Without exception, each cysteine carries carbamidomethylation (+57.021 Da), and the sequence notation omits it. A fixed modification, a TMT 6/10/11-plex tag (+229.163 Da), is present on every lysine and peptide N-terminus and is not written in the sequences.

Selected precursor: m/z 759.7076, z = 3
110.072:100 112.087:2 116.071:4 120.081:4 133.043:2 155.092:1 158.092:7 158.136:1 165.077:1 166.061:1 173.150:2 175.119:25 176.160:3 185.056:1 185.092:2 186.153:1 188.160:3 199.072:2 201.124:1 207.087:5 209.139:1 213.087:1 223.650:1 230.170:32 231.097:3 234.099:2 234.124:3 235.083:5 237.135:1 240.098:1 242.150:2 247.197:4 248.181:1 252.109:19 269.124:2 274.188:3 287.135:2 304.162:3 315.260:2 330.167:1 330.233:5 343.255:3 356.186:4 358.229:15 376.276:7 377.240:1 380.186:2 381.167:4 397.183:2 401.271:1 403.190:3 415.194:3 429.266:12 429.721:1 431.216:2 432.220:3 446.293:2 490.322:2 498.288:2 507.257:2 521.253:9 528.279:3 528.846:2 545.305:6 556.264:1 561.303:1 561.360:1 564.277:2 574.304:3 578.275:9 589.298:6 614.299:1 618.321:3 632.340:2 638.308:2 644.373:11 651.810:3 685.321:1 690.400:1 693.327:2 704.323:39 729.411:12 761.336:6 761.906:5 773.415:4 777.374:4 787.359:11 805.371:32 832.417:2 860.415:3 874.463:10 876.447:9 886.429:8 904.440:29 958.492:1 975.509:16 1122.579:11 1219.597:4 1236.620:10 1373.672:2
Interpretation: QACDTVHNFTTEVIQER
Estimated probability: 99%
Modified residues: only the fixed ones
Chemical formula: C93[13C]4H154N27[15N]O33S
Precursor error: -2.1 ppm
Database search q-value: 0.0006
Source protein: Cytochrome P450, family 4, subfamily f, polypeptide 39 (Cyp4f39, Q8BGU0)
Position in protein: 267-283
Protein's organism: Mus musculus
Precursor neutral mass: 2276.101 Da
Explained peaks: 110.072: imm. H | 704.323: b4 | 230.170: tag ion | 805.371: b5 | 904.440: b6 | 175.119: y1 | 252.109: HN internal | 975.509: y8 | 358.229: b1 | 429.266: b2 | 644.373: y5 | 787.359: b5-H2O | 1122.579: y9 | 1236.620: y10 | 874.463: y7 | 578.275: b8²⁺ | 876.447: a6 | 521.253: b7²⁺ | 886.429: b6-H2O | 158.092: y1-NH3 | 545.305: y4 | 589.298: b3 | 330.233: a1 | 777.374: a5 | 773.415: y6 | 120.081: imm. F | 1219.597: y10-NH3 | 415.194: y3-NH3 | 432.220: y3 | 651.810: b9²⁺ | 304.162: y2 | 231.097: TE internal | 528.279: y4-NH3 | 112.087: imm. R-NH3 | 1373.672: y11 | 287.135: y2-NH3 | 693.327: b10-H2O²⁺ | 242.150: IQ internal | 133.043: imm. C(cam) | 431.216: TTEV internal | 561.303: a3 | 958.492: y8-NH3 | 209.139: VH-CO internal | 330.167: TEV internal | 201.124: TV internal | 401.271: a2 | 213.087: TE-H2O internal | 237.135: VH internal

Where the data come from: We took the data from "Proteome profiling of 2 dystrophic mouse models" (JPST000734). The sample under study is from Mus musculus. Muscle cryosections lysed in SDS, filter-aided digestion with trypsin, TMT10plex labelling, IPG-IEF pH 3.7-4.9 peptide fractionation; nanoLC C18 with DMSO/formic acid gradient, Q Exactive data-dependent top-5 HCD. Sample conditions: strain: C57BL/6 background; material: tibialis anterior muscle; health: mixed: healthy and Duchenne muscular dystrophy models; multiplexed genotypes: wild type, mdx, mdx52 (3 mice each); fraction: IEF fraction 58. Proteins were subjected to digestion with trypsin. MS/MS on Q Exactive, fragmentation by HCD.